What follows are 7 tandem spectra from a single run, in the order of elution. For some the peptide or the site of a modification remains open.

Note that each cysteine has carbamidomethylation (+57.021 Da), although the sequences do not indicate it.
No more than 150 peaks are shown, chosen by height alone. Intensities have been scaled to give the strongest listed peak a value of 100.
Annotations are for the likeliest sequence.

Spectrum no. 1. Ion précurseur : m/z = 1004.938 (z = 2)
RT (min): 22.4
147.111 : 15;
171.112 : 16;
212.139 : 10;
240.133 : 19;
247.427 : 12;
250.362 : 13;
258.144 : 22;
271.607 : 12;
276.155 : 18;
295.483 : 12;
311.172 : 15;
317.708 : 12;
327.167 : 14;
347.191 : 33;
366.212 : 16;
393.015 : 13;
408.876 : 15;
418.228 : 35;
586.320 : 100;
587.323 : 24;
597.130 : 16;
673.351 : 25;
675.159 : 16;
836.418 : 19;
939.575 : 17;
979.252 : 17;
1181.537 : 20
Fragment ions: 147.11: y1 | 171.11: b2 | 240.13: internal PAA | 258.14: y2-H2O | 276.16: y2 | 311.17: internal PAAA | 327.17: internal SPAA | 347.19: y3 | 418.23: y4 | 586.32: y6 | 587.32: y6 13C | 673.35: y7 | 836.42: y8 | 1181.54: y11
Candidate: VAAGNDNADACNYSPAAAEK
Assignment confidence: fairly confident, 90%
Mods: only the fixed ones | Formula: C81H125N25O33S | Matched intensity: 67% | Bonds covered: 9 of 19 | Measured neutral mass: 2007.861 Da

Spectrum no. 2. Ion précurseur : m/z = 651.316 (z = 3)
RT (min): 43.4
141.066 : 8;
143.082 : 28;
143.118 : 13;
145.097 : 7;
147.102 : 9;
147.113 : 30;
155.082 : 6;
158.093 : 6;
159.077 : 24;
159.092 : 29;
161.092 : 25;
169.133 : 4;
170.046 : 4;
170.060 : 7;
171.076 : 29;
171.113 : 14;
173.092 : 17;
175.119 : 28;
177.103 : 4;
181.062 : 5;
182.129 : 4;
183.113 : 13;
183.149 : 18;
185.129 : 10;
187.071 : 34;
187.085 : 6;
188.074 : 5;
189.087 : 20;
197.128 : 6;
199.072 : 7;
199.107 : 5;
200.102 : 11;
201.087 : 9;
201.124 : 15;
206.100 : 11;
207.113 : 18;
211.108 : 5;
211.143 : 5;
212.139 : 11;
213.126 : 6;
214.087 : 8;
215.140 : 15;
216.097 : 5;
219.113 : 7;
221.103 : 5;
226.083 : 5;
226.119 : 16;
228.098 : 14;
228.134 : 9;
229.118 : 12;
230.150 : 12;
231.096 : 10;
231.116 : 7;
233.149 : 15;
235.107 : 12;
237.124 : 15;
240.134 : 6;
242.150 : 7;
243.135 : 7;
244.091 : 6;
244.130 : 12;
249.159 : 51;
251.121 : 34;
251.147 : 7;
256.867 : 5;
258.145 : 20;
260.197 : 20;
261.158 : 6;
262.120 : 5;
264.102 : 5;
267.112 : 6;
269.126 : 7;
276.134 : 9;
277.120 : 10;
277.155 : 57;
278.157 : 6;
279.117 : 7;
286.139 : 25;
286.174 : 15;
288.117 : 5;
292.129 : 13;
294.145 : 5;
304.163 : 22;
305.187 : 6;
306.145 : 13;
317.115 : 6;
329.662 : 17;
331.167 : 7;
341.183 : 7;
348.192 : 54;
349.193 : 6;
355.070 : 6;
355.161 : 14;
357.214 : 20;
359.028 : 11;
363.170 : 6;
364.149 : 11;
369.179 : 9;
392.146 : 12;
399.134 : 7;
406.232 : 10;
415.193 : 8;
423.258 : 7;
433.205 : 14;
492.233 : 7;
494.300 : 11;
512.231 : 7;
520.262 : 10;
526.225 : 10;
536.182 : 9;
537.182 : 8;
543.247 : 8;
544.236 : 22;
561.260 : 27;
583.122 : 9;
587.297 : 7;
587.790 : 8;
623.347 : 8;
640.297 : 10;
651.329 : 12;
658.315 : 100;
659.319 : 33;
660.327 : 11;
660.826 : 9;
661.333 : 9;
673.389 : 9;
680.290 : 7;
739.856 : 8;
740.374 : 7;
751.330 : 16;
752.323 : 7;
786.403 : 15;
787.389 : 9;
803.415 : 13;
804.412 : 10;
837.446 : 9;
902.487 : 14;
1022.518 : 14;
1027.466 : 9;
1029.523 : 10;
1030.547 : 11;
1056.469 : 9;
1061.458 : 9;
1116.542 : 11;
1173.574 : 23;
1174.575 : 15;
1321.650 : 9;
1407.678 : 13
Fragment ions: 147.11: y1 | 161.09: a2 | 171.08: b2-H2O | 189.09: b2 | 228.10: b3-H2O | 260.20: y2 | 406.23: y3-NH3 | 423.26: y3 | 494.30: y4 | 587.30: y10++ | 623.35: y5 | 739.86: y13++ | 786.40: y6 | 1029.52: y8 | 1116.54: y9 | 1173.57: y10 | 1174.58: y10 13C | 1407.68: y12
Candidate: STGEVASFGSDKYEAYLK
Assignment confidence: confident, 99%
Mods: none | Formula: C87H130N20O31 | Matched intensity: 14% | Bonds covered: 12 of 17 | Measured neutral mass: 1950.926 Da

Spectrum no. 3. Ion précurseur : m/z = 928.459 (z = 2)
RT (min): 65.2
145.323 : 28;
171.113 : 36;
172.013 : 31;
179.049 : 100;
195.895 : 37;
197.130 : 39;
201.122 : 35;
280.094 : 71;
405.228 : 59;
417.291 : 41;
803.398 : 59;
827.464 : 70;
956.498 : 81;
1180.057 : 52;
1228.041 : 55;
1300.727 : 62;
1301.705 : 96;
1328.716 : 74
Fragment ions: 179.05: y1 | 280.09: y2 | 827.46: b7 | 956.50: b8 | 1328.72: b12
Candidate: REVLETVEASTIFTTC
Assignment confidence: fairly confident, 90%
Mods: only the fixed ones | Formula: C79H130N20O29S | Matched intensity: 39% | Bonds covered: 5 of 15 | Measured neutral mass: 1854.903 Da

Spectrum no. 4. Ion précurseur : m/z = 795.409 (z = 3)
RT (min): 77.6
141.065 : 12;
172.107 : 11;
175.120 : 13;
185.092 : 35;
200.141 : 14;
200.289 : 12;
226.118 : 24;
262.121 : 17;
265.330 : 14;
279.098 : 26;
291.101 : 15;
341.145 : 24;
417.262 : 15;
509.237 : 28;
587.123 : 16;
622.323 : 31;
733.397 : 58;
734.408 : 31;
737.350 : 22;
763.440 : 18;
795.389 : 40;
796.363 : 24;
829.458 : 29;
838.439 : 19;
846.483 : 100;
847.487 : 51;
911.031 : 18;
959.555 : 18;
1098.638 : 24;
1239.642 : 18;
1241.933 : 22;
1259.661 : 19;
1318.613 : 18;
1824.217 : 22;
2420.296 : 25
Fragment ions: 185.09: a2 | 226.12: internal PAG | 341.15: b4 | 417.26: internal IFR | 509.24: b6 | 622.32: b7 | 733.40: y6 | 737.35: b8 | 829.46: y7-NH3 | 846.48: y7 | 847.49: y7 13C | 959.56: y8 | 1259.66: y11
Candidate: DPAGPALDTTSVGENIIFRPSIN
Assignment confidence: fairly confident, 90%
Mods: none | Formula: C104H166N28O36 | Matched intensity: 51% | Bonds covered: 8 of 22 | Measured neutral mass: 2383.205 Da

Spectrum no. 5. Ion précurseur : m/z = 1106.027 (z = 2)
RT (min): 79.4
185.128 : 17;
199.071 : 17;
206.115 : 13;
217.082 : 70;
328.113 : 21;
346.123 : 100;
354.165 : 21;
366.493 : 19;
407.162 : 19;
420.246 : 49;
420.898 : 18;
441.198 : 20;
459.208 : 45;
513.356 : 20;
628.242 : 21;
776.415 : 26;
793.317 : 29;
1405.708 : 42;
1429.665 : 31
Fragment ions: 185.13: internal LA | 199.07: b2-H2O | 217.08: b2 | 328.11: b3-H2O | 346.12: b3 | 420.25: y4 | 441.20: b4-H2O | 459.21: b4 | 776.42: y7 | 1405.71: y13
Candidate: SEELAFEGCADLINEITTAK
Assignment confidence: fairly confident, 90%
Mods: only the fixed ones | Formula: C94H151N23O36S | Matched intensity: 68% | Bonds covered: 6 of 19 | Measured neutral mass: 2210.039 Da

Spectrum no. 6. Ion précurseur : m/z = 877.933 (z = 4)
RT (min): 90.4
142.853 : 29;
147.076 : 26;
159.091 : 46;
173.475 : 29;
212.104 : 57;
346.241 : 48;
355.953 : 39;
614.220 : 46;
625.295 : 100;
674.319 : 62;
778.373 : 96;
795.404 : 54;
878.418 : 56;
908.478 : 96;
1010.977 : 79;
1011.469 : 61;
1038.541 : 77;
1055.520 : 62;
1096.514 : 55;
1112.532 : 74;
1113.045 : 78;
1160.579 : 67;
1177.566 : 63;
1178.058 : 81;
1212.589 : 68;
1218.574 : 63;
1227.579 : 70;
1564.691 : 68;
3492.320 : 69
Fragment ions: 212.10: b2 | 346.24: y3 | 625.30: b6 | 778.37: b8-NH3 | 795.40: b8 | 908.48: b9 | 1010.98: y17-NH3++ | 1038.54: b10-NH3 | 1177.57: y20++ | 1178.06: y20++ 13C | 1218.57: y21-NH3++
Candidate: NPADNIIGLFVMNAQSDEQVRDLFTEEDKAK as its M+1 isotope
Assignment confidence: doubtful, 35%
Other candidates: NPADNIIGLFVMNAQ[Deamidated]SDEQVRDLFTEEDKAK (doubtful, 10%); NPADNIIGLFVMN[Deamidated]AQSDEQVRDLFTEEDKAK (doubtful, 10%); NPADNIIGLFVMNAQSDEQ[Deamidated]VRDLFTEEDKAK (doubtful, 5%)
Measured neutral mass: 3507.703 Da (M+1 peak)

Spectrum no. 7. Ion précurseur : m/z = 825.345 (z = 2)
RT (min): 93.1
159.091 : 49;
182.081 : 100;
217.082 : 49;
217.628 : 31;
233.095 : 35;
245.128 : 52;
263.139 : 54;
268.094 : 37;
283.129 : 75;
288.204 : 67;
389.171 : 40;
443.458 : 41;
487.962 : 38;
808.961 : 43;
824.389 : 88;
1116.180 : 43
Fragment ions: 159.09: imm. W | 182.08: y1 | 217.08: b2 | 283.13: y2
Candidate: DTCSAATWETMLTY
Assignment confidence: tentative, 60%
Measured neutral mass: 1648.675 Da

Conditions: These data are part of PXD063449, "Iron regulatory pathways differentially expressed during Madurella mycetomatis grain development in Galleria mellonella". Derived from Madurella mycetomatis. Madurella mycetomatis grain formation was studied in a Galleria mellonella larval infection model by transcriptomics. Conditions of this sample: strain: MM55; material: mycelia; treatment: iron limitation; time: 7 days; medium: iron-deplete yeast nitrogen base with glucose and glutamine, pH 6.5; extract: SDS lysate, FASP tryptic digest. Protease used: trypsin. These are HCD spectra acquired on Q Exactive.